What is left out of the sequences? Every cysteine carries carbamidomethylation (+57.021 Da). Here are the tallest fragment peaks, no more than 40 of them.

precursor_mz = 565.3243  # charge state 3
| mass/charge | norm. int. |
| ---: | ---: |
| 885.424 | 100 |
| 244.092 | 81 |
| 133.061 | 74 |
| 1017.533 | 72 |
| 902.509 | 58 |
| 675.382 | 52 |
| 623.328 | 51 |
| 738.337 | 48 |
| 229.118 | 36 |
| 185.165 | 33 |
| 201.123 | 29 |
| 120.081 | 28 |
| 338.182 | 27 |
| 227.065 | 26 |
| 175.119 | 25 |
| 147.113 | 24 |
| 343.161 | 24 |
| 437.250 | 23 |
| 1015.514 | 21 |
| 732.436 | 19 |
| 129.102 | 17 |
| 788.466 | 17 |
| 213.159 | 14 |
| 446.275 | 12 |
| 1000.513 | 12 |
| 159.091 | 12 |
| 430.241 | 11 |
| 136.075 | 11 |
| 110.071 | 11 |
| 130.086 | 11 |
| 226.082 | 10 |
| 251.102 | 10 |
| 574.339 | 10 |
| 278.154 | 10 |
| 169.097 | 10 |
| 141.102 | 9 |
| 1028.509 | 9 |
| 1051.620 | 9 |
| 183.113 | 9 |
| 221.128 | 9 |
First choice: LVADMLAELPAPKPTK
ID confidence: 90%
PTMs: none | Formula: C77H132N18O22S | Calculated mass: 1692.9484 Da | Precursor mass error: +1.6 ppm | Share of listed intensity explained: 16% | Cleavages seen: 4 of 15 | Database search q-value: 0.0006 | Stretches of unproven order: L1-V2, A3-L6, A7-K13, P14-T15
Peak annotations: y1 147.113, y10 1051.620, b2 213.159, b13^2+ 675.382, y1-H2O 129.102, y1-NH3 130.086, y11-NH3^2+ 574.339, a2 185.165
Likely co-fragmented peptide: IDNLTQWLK (2+, m/z 565.81): b2 229.118, b3 343.161, y3 446.275, y6 788.466, y7 902.509, y8 1017.533

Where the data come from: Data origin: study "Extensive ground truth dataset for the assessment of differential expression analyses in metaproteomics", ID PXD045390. Enzyme: trypsin. Acquisition details: instrument Orbitrap Exploris 480, fragmentation HCD.